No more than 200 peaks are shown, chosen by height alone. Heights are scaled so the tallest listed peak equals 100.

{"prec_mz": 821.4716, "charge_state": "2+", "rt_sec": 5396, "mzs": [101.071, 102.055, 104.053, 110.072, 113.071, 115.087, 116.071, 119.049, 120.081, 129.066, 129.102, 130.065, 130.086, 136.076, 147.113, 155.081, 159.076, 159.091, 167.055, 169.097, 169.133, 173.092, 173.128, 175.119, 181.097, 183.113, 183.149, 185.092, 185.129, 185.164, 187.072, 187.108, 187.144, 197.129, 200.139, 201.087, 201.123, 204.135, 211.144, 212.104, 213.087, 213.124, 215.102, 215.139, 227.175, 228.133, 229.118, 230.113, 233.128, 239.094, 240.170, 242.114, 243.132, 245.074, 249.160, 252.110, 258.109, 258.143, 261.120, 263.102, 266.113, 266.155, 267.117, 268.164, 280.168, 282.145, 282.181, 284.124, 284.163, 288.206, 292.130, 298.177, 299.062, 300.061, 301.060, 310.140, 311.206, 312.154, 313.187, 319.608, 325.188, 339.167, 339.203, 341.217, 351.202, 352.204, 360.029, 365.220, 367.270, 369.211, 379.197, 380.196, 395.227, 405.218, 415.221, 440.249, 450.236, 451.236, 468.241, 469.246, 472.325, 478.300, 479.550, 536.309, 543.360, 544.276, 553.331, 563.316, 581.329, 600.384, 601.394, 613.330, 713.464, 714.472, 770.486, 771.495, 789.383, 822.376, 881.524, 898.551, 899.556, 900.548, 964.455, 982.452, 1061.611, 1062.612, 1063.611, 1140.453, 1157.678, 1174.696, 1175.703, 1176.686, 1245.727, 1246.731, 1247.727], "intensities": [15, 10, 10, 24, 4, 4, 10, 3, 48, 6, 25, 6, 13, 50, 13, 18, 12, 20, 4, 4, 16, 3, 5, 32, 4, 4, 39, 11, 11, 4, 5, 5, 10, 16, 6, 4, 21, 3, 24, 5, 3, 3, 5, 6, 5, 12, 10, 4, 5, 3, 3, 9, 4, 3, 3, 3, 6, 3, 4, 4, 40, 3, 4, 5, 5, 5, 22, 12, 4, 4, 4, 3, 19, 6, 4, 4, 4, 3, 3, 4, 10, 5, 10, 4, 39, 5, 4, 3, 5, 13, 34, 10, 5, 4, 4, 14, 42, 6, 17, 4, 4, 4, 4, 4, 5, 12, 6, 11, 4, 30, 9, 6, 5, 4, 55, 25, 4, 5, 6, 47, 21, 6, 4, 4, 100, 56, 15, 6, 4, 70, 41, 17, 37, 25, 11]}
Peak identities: 1061.611 y10, 1174.696 y11, 1062.612 y10 iso1, 770.486 y8, 136.076 immonium Y, 898.551 y9, 450.236 b5-H2O, 1175.703 y11 iso1, 266.113 b3-H2O, 183.149 internal PL-CO, 1245.727 y12, 379.197 b4-H2O, 175.119 y1, 600.384 y6, 771.495 y8 iso1, 1246.731 y12 iso1, 211.144 internal PL, 282.181 internal PLA, 899.556 y9 iso1, 155.081 internal GP, 468.241 b5, 1063.611 y10 iso2, 101.071 immonium Q, 440.249 a5, 284.124 b3, 228.133 internal GIG, 159.076 a2, 563.316 b6-H2O, 185.129 internal LA, 1247.727 y12 iso2, 102.055 a1, 380.196 b4-H2O iso1, 339.203 internal GPLA, 451.236 b5-H2O iso1, 553.331 a6, 129.066 internal GA, 881.524 y9-NH3, 268.164 internal GPL, 713.464 y7, 227.175 internal LL, 543.360 y5, 187.072 b2, 469.246 b5 iso1, 292.130 internal YQ, 581.329 b6, 1157.678 y11-NH3, 267.117 b3-H2O iso1, 472.325 y4, 714.472 y7 iso1, 288.206 y2, 313.187 internal IGAA
Best hit: EGPLALYQGIGAALLR
Certainty: 99%
Close rivals: -
Elemental formula: C75H124N20O21
Mass error: +2.2 ppm
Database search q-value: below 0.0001
Protein match: Mitochondrial 2-oxoglutarate/malate carrier protein (Dmel\CG1907, Q9VAJ9)
Position in protein: 71-86
Protein's organism: Drosophila melanogaster
Neutral mass: 1640.929 Da
Residues whose order the peaks leave open: E1-G2, A13-L14

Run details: The sample analysed here came from Drosophila melanogaster. Cleaved with trypsin. Fragment spectra were generated by HCD and measured on Q Exactive.